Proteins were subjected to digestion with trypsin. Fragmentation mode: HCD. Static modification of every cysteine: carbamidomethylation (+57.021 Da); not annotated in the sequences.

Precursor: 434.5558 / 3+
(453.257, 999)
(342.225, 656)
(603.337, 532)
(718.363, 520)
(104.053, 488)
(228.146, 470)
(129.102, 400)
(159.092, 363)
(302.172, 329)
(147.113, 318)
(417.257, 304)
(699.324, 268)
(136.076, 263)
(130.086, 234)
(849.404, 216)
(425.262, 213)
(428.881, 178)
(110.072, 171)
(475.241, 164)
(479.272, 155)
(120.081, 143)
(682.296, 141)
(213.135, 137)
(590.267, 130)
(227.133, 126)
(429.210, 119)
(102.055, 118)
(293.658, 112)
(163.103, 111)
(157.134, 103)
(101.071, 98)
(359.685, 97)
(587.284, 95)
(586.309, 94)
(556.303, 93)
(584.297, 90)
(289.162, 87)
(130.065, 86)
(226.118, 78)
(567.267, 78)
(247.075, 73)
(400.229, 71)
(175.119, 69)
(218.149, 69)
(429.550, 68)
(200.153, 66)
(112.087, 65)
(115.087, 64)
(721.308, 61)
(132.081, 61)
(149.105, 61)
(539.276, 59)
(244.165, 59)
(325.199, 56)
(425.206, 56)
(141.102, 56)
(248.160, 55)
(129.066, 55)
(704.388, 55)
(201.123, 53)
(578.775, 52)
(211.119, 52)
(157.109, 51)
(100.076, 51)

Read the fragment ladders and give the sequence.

Converting the precursor at m/z 434.5558 (3+) to neutral mass gives 1300.646 Da.

Beginning at water plus a proton (19.018), read the y ions from the C-terminus:
y1 147.113: +128.095 = K
y3 417.257: +270.144 = possibly N + R
y4 603.337: +186.080 = W
y5 718.363: +115.026 = D
y6 849.404: +131.041 = M
Delta mass, final y ion to intact peptide (MH+): 452.25 = residues left unassigned

b ions in order from the N-terminus, measured from a proton (1.007):
b2 228.146: +227.139 = possibly A + R, or L/I + N, or Q + V
b3 325.199: +97.053 = P
b4 453.257: +128.058 = Q
b5 584.297: +131.040 = M
b6 699.324: +115.027 = D

These singly charged ions give only part of the sequence: {227.139}PQMDW{270.144}K.

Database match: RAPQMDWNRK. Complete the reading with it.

Gap 227.139 -> RA (227.138)
Gap 270.144 -> NR (270.144)
Its calculated mass is 1300.646 Da, and the precursor gives 1300.646.

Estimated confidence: 99%
What each peak is:
147.11,y_1
417.26,y_3
603.34,y_4
302.17,y_4++
718.36,y_5
359.69,y_5++
849.40,y_6
425.21,y_6++
228.15,b_2
325.20,b_3
163.10,b_3++
453.26,b_4
227.13,b_4++
584.30,b_5
699.32,b_6
129.10,y_1-H2O
130.09,y_1-NH3
400.23,y_3-NH3
586.31,y_4-NH3
293.66,y_4-NH3++
211.12,b_2-NH3
567.27,b_5-NH3
682.30,b_6-NH3
200.15,a_2
425.26,a_4
556.30,a_5
428.88,p-NH3+++
226.12,int PQ
247.08,int MD
101.07,Q immonium
104.05,M immonium
112.09,R-NH3 immonium
159.09,W immonium